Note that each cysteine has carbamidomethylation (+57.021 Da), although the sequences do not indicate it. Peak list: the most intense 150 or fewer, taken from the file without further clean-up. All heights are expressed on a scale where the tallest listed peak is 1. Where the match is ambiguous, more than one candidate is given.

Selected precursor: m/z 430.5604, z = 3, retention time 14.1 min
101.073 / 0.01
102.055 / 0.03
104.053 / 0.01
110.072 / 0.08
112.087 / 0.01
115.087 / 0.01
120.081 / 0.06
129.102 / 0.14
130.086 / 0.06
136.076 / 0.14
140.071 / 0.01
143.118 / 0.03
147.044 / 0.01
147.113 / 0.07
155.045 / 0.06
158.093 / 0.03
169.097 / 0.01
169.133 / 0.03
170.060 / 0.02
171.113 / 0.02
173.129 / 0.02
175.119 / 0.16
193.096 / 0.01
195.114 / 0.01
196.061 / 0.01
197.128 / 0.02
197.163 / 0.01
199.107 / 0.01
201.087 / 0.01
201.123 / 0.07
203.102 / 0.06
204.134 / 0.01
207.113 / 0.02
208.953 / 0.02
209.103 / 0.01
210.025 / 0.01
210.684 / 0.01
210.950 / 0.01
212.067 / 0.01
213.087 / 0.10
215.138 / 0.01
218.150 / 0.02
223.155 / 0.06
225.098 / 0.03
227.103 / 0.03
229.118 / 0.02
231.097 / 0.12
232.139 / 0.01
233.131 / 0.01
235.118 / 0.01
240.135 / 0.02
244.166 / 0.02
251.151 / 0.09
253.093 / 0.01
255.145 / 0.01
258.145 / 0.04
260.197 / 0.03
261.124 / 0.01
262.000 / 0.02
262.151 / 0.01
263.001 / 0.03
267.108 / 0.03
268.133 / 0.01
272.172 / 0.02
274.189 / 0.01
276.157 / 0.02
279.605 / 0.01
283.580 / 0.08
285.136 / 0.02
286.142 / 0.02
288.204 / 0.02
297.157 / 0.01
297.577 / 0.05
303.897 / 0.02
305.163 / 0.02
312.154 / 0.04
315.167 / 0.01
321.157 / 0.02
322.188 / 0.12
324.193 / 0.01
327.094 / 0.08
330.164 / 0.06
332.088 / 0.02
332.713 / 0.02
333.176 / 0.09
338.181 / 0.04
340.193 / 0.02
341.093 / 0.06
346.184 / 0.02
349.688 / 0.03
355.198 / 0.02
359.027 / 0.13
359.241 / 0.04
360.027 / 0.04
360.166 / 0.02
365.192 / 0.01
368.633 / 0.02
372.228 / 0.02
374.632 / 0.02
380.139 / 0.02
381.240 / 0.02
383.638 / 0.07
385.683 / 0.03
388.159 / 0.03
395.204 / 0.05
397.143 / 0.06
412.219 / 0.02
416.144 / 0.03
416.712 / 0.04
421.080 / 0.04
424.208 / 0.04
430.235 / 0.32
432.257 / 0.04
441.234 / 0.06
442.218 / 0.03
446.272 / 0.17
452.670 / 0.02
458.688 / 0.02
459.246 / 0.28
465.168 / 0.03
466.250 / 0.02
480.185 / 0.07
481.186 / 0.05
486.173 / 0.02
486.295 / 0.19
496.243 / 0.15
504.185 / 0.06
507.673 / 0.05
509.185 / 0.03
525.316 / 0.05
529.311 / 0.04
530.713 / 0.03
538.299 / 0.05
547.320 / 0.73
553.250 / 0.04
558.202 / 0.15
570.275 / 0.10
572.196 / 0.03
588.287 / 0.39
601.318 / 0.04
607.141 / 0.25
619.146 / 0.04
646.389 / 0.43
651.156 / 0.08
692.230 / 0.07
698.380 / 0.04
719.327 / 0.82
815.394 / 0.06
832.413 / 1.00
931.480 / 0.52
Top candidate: TVEKGQEKGEGK
Confidence: probable
Modified residues: none; Formula: C53H92N16O21; Mass error: -2.3 ppm; Explained intensity: 17%; Backbone bonds with an ion: 7 of 11; Source protein: Uncharacterized protein (PPAR00522_LOCUS17310, A0A7S0YKS9); Stretches of unproven order: T1-V2, Q6-G9
Annotation:
102.06 → imm. E
129.10 → y1-H2O+
130.09 → y1-NH3+
147.11 → y1+
173.13 → a2+
201.12 → b2+
204.13 → y2+
258.15 → b5++
312.15 → b3-H2O+
315.17 → y3-H2O+
330.16 → b3+
333.18 → y3+
416.71 → y8++
441.23 → b4-NH3+
815.39 → y8-NH3+
832.41 → y8+

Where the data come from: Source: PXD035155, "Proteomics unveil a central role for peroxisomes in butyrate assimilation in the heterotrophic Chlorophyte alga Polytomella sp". The sample is from Polytomella sp. SAG 198.80. Enzyme: trypsin. The mass spectrometer used for acquisition was Q Exactive HF.